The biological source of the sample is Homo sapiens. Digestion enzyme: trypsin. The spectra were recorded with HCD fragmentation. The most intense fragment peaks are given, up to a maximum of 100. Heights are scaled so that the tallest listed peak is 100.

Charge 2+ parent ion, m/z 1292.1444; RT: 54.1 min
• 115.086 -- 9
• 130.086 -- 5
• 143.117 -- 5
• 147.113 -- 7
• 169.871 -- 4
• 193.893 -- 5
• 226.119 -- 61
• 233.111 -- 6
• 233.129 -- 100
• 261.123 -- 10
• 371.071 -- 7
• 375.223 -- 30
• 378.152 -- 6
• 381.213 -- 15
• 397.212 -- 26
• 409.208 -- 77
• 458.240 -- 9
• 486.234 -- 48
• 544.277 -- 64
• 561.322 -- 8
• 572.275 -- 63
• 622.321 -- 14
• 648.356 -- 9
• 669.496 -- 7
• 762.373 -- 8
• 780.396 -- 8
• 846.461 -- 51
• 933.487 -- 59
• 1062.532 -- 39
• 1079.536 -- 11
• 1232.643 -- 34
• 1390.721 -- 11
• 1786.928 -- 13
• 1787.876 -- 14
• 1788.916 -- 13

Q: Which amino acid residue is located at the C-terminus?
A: The residue is lysine (K).

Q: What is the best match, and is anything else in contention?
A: [Gln->pyro-Glu]-QSLPYPQPGLESAGIESPTSSVLDK
Estimated probability: 0.98
Also possible: nothing close

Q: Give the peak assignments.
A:
m/z 147.11: y1
m/z 375.22: y3
m/z 561.32: y5
m/z 648.36: y6
m/z 846.46: y8
m/z 933.49: y9
m/z 1062.53: y10
m/z 1232.64: y12
m/z 1390.72: y14
m/z 1786.93: y18
m/z 409.21: b4
m/z 572.28: b5
m/z 130.09: y1-NH3
m/z 1079.54: y21-NH3++
m/z 381.21: a4
m/z 544.28: a5
m/z 226.12: internal-PQ
m/z 233.13: internal-PY-CO
m/z 261.12: internal-PY
m/z 486.23: internal-PYPQ
m/z 622.32: internal-PQPGLE